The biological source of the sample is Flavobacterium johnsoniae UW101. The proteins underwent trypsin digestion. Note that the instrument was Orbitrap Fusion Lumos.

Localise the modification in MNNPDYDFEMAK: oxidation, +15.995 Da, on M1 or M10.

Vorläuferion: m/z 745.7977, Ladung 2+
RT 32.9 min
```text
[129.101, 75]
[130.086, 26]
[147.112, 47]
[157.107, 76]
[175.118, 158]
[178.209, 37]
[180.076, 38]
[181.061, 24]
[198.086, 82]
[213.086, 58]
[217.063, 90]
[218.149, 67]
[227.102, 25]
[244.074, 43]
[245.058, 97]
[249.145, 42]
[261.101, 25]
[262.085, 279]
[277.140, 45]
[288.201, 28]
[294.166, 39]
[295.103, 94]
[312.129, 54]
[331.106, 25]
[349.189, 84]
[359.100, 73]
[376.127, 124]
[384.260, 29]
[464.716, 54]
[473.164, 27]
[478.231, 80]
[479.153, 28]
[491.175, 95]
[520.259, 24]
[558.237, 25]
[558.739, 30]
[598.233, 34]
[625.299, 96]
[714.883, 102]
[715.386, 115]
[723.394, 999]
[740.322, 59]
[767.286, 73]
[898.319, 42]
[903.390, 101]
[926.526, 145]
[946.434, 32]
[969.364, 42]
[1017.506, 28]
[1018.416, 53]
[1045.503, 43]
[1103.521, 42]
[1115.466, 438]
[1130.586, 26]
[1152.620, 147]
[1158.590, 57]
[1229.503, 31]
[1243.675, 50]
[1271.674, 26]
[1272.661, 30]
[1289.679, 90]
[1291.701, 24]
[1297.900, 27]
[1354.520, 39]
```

Modified at M1: M[Oxidation]NNPDYDFEMAK. Take b2 at 262.085, b3 at 376.127 and y9 at 1115.466: this evidence fits M1 and not M10.

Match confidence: high, 99%
Identified fragments: {"y1": 147.112, "y2": 218.149, "y3": 349.189, "y4": 478.231, "y5": 625.299, "y6": 740.322, "y7": 903.390, "y8": 1018.416, "y9": 1115.466, "y9++": 558.237, "y10": 1229.503, "b2": 262.085, "b3": 376.127, "y1-H2O": 129.101, "y1-NH3": 130.086, "b2-CH4SO": 198.086, "b2-H2O": 244.074, "b2-NH3": 245.058, "b3-CH4SO": 312.129, "b3-NH3": 359.100, "int. PDYD": 491.175, "int. PDYDFE": 767.286, "y9++ isotope": 558.739}